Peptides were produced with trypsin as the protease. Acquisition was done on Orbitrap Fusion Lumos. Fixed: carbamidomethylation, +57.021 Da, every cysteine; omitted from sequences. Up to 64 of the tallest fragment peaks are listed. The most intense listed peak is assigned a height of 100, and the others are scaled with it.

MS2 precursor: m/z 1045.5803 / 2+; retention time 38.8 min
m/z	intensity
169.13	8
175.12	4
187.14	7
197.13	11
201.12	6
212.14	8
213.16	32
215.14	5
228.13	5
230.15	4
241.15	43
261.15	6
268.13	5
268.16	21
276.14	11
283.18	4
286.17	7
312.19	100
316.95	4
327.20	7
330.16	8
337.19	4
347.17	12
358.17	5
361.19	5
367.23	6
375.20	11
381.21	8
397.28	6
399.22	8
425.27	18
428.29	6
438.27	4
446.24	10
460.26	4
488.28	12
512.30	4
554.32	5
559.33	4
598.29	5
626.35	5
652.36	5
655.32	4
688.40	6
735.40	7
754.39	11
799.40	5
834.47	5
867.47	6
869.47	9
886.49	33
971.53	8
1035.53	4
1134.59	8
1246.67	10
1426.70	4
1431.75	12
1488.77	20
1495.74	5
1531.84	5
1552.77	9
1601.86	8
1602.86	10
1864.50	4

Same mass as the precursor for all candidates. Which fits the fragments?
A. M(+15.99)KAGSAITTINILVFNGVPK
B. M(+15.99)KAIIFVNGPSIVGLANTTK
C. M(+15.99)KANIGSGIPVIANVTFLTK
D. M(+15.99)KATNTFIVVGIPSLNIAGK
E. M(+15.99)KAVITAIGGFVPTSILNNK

Selected: E, M(+15.99)KAVITAIGGFVPTSILNNK. The matched b and y ions number 2 for A, 3 for B, 2 for C, 2 for D and 11 for E.

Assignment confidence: secure
Labelled peaks:
y(2): 261.15
y(3): 375.20
y(4): 488.28
y(6): 688.40
y(8): 886.49
y(12): 1246.67
y(15): 1531.84
b(2): 276.14
b(3): 347.17
b(4): 446.24
b(5): 559.33
y(3)-17: 358.17
y(8)-17: 869.47
b(2)-64: 212.14
b(3)-64: 283.18
int(IGG): 228.13
int(ITA-18): 268.16
int(ITA): 286.17
int(GGFV): 361.19
int(PTSI): 399.22
int(PTSIL): 512.30
int(PTSILN): 626.35